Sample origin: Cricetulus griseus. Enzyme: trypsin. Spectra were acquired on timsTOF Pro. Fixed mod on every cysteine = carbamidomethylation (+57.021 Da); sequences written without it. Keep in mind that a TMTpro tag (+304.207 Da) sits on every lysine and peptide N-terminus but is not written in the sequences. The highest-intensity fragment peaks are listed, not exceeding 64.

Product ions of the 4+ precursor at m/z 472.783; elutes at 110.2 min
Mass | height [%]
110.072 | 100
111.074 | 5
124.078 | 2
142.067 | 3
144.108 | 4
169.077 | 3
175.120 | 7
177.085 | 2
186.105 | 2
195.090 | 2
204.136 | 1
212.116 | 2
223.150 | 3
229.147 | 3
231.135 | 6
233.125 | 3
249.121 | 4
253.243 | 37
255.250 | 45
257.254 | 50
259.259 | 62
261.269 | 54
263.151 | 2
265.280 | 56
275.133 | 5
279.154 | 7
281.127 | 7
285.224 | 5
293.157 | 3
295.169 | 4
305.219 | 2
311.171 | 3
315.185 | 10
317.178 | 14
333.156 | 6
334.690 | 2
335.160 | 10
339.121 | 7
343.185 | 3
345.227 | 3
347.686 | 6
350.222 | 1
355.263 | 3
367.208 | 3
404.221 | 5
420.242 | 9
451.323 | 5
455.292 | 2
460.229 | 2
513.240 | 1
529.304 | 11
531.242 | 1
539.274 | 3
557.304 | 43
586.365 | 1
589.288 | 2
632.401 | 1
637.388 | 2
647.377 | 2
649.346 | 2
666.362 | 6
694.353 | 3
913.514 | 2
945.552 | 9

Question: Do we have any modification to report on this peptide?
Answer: No, none.

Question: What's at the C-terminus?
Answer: That is arginine (R).

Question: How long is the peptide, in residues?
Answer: The peptide is 14 residues long.

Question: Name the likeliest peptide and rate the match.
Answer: DHHLVIPSVLQGLR, probability 0.98

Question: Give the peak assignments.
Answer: 175.120 y(1) | 345.227 y(3) | 586.365 y(5) | 420.242 b(1) | 557.304 b(2) | 279.154 b(2)²⁺ | 694.353 b(3) | 347.686 b(3)²⁺ | 404.221 b(4)²⁺ | 529.304 a(2) | 666.362 a(3) | 350.222 internal-HLV | 110.072 immonium H | 111.074 immonium H isotope

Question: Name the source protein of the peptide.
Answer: MMS19 nucleotide excision repair protein (Mms19, A0A8C2MUL4), residues 102 to 115.

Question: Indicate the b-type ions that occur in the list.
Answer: b1, b2, b3 and b4.

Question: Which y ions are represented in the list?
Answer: y1, y3 and y5.